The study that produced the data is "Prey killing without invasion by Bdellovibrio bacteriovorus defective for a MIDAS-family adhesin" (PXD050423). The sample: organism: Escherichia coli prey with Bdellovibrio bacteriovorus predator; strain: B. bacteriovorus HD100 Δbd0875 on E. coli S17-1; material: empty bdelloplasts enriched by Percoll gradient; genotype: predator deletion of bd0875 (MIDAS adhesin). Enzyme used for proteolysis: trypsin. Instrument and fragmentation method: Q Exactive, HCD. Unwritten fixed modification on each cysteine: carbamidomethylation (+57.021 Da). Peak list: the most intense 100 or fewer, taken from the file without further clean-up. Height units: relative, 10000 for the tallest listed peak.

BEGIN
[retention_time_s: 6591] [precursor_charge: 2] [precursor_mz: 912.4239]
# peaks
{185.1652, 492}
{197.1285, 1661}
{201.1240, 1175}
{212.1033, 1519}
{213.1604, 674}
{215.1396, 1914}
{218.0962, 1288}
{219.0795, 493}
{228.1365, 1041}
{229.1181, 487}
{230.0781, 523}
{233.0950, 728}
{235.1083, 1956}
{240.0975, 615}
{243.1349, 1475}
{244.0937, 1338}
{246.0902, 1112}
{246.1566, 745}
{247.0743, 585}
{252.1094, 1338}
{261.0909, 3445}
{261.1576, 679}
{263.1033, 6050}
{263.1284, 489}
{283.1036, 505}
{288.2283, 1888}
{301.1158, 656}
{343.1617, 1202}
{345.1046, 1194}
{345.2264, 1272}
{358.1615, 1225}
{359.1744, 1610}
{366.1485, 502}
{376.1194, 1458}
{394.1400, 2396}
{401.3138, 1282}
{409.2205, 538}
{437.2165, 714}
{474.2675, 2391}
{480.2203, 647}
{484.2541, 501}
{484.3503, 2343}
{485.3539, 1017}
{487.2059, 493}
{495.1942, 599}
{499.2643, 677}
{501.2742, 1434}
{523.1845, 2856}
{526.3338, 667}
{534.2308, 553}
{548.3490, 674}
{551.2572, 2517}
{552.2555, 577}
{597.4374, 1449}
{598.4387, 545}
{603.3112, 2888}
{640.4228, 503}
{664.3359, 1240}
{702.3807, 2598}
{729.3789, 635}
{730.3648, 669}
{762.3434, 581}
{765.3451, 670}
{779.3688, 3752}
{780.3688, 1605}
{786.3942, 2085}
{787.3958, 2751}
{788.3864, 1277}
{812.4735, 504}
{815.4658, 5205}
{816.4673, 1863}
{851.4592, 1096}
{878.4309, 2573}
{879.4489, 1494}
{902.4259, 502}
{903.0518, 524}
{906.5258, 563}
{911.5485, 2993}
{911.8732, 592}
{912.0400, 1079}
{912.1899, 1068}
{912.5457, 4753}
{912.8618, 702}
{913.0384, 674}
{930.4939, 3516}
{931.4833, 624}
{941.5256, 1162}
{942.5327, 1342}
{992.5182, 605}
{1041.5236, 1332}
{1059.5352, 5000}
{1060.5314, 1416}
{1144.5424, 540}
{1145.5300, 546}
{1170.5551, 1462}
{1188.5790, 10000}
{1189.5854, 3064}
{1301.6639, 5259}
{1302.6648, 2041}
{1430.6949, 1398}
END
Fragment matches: internal-LV-CO 185.1652, internal-DL-CO 201.1240, internal-LV 213.1604, internal-EI-CO 215.1396, internal-DM-CO 219.0795, internal-DL 229.1181, internal-ME-CO 233.0950, a2 235.1083, internal-EI 243.1349, y2 246.1566, internal-DM 247.0743, internal-ME 261.0909, b2 263.1033, y3 345.2264, internal-EDL 358.1615, a3 366.1485, internal-DME 376.1194, b3 394.1400, y4 474.2675, internal-IEED 487.2059, a4 495.1942, b4 523.1845, y5 603.3112, y6 702.3807, y7 815.4658, y7 isotope 816.4673, y8 930.4939, y9-H2O 1041.5236, y9 1059.5352, y9 isotope 1060.5314, y10 1188.5790, y10 isotope 1189.5854, y11 1301.6639, y11 isotope 1302.6648, y12 1430.6949
Top candidate: FDMEIEEDLVEEVAR
Reliability: 0.99
Lower-ranked matches: none
Chemical formula: C78H122N18O30S
Calculated monoisotopic mass: 1822.8295 Da
Intensity explained: 51%
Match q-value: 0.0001
Neutral mass: 1822.833 Da